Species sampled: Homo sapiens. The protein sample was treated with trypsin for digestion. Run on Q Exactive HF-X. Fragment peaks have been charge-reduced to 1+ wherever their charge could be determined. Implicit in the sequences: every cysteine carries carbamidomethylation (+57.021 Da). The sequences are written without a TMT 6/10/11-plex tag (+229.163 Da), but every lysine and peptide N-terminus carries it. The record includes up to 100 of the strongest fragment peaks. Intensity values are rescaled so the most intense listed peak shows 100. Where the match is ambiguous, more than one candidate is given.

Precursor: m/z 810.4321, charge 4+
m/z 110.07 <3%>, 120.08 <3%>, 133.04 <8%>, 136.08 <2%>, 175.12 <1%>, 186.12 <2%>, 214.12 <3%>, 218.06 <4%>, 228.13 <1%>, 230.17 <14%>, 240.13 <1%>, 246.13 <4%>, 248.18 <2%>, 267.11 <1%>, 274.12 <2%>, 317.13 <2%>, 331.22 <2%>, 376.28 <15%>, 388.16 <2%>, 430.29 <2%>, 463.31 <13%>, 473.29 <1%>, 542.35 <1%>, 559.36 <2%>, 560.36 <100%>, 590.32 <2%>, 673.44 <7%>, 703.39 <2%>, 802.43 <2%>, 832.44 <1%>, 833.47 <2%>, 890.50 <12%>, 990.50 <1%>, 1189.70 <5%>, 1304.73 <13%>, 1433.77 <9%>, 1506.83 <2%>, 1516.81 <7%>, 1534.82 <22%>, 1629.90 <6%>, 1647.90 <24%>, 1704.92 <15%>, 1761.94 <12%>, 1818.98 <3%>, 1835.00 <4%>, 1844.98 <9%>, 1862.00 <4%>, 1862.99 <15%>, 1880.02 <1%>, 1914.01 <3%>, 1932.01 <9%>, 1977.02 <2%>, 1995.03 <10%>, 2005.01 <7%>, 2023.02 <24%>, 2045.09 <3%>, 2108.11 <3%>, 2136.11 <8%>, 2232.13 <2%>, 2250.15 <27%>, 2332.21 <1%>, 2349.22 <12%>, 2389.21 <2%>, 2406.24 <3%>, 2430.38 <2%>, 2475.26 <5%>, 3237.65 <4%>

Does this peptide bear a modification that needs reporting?
Yes, this peptide has deamidation on N7.

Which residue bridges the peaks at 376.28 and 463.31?
Gap: 87.03 | Match: serine (S) | Residue mass: 87.03

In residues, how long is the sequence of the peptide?
It contains 23 residues.

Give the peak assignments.
376.28  y1
463.31  y2
560.36  y3
673.44  y4
833.47  y5
890.50  y6
331.22  b1
430.29  b2
590.32  b3
703.39  b4
832.44  b5
1189.70  b6
1304.73  b7
1433.77  b8
1534.82  b9
1647.90  b10
1704.92  b11
1761.94  b12
1862.99  b13
2023.02  b14
2136.11  b15
2250.15  b16
2349.22  b17
2406.24  b18
542.35  y3-H2O
1516.81  b9-H2O
1629.90  b10-H2O
1844.98  b13-H2O
2005.01  b14-H2O
2232.13  b16-H2O
2389.21  b18-NH3
1506.83  a9
1835.00  a13
1995.03  a14
2108.11  a15
186.12  internal-NV-CO
214.12  internal-NV
218.06  internal-GC
228.13  internal-LN
246.13  internal-CI-CO
274.12  internal-CI
317.13  internal-VGC
388.16  internal-CLN
473.29  internal-KN[+0.9840]
133.04  imm(C(cam))
230.17  cleaved tag

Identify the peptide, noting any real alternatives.
TVCIEKN[+0.9840]ETLGGTCLNVGCIPSK
Match confidence: 99%
Close rivals: nothing close